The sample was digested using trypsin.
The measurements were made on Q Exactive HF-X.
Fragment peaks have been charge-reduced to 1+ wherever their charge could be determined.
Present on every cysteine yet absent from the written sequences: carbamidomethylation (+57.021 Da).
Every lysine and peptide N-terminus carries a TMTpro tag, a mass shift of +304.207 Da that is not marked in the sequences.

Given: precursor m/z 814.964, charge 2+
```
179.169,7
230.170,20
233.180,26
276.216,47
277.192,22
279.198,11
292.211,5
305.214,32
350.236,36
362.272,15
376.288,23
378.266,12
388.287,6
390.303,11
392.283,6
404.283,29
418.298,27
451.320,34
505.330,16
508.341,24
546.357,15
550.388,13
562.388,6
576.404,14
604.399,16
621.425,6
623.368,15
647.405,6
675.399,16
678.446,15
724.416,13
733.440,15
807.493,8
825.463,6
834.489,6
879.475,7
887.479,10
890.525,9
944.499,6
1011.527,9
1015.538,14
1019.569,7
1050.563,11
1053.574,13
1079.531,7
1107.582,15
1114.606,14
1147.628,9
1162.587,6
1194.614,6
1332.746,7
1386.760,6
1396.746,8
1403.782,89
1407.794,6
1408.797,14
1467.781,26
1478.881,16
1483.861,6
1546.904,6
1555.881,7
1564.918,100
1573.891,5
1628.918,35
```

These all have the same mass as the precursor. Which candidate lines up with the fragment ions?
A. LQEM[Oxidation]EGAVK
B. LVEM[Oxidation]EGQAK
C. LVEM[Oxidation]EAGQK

(A)

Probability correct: 0.99
Assigned peaks: precursor+ at 1628.918; y1+ at 451.320; tag ion at 305.214; b1+ at 418.298; b3+ at 675.399; y3-NH3+ at 604.399; y4+ at 678.446; b2+ at 546.357; b8-CH4SO+ at 1114.606; b7-CH4SO+ at 1015.538; y2+ at 550.388; a1+ at 390.303; b5-CH4SO+ at 887.479; y8-CH4SO+ at 1147.628; y6-CH4SO+ at 890.525; y5+ at 807.493; y7-CH4SO+ at 1019.569; b7+ at 1079.531; a3+ at 647.405; b6-CH4SO+ at 944.499; y3+ at 621.425